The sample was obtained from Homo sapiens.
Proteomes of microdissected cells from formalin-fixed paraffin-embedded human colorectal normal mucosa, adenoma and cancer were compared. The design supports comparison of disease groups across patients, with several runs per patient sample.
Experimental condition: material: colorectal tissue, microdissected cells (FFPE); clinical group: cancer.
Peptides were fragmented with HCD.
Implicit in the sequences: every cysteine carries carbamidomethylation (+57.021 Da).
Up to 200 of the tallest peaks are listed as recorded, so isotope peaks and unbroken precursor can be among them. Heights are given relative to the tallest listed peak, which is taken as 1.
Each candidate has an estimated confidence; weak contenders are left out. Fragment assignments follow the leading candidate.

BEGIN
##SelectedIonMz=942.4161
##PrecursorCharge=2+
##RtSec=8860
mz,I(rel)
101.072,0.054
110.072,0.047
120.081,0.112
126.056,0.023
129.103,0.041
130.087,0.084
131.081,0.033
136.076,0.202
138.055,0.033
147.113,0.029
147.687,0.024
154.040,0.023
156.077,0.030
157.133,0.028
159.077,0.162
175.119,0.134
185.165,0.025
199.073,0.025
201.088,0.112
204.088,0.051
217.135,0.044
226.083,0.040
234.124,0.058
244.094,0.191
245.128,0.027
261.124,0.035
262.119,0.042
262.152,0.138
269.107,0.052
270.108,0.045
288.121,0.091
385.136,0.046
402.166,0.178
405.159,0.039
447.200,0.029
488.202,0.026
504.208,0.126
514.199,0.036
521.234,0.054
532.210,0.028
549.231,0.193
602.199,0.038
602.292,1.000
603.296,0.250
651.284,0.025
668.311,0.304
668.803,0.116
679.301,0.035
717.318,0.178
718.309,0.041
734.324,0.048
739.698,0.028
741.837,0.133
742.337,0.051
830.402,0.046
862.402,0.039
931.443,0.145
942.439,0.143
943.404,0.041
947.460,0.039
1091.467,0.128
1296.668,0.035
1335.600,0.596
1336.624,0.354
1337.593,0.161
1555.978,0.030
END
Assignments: y1+ = 175.119, y2+ = 262.152, y5+ = 602.292, y6+ = 717.318, y7+ = 830.402, y8+ = 931.443, y9+ = 1091.467, y11+ = 1335.600, y11++ = 668.311, y12++ = 741.837, b2+ = 159.077, b3+ = 288.121, b4+ = 402.166, b5+ = 549.231, y2-NH3+ = 245.128, b4-NH3+ = 385.136, b5-NH3+ = 532.210, a2+ = 131.081, a5+ = 521.234, internal AE = 201.088, internal EN-H2O = 226.083, internal NF-CO = 234.124, internal EN = 244.094, internal NF = 262.119, internal PFC = 405.159, internal PFCTID = 734.324, immonium F = 120.081, y5+ M+1 = 603.296, y12++ M+1 = 742.337
What it could be:
  SAENFPFCTIDPNESR, confident, 99%
Mods: only the fixed ones; Chemical formula: C80H118N22O29S; Error: +1.1 ppm; Intensity explained: 67%; Cleavages seen: 11 of 15; Species: Homo sapiens; Measured neutral mass: 1882.818 Da; Residues the ladder does not order: S1-A2, P6-F7, P12-E14